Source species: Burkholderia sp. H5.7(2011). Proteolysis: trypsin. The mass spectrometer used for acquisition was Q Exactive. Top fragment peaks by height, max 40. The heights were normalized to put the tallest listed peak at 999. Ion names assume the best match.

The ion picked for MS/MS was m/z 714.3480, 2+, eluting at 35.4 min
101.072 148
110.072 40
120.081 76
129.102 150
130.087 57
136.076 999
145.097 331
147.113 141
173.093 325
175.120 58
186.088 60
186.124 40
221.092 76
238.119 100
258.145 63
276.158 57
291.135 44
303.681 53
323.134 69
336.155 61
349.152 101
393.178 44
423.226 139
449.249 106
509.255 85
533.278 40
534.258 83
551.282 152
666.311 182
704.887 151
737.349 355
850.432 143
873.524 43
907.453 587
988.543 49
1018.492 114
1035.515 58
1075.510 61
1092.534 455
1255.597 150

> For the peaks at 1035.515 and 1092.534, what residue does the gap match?
Peak-to-peak difference 57.019; matches glycine (G), residue mass 57.021.

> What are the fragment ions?
immonium Q at 101.072, immonium F at 120.081, y1-H2O at 129.102, y1-NH3 at 130.087, immonium Y at 136.076, a2 at 145.097, y1 at 147.113, b2 at 173.093, int GQ at 186.088, int YG at 221.092, y2-H2O at 258.145, y2 at 276.158, b3 at 336.155, int YGQ at 349.152, b4 at 393.178, y3 at 423.226, y9-H2O²⁺ at 509.255, y4-H2O at 533.278, y4-NH3 at 534.258, y4 at 551.282, y5 at 666.311, y6 at 737.349, y7 at 850.432, y8 at 907.453, y9-NH3 at 1018.492, y9 at 1035.515, y10-NH3 at 1075.510, y10 at 1092.534, y11 at 1255.597

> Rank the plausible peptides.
{"TAYGQGLADQFEK": 0.99}

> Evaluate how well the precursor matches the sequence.
Calculation gives m/z 714.3437, hence an error of +6.0 ppm.

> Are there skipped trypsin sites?
There are none.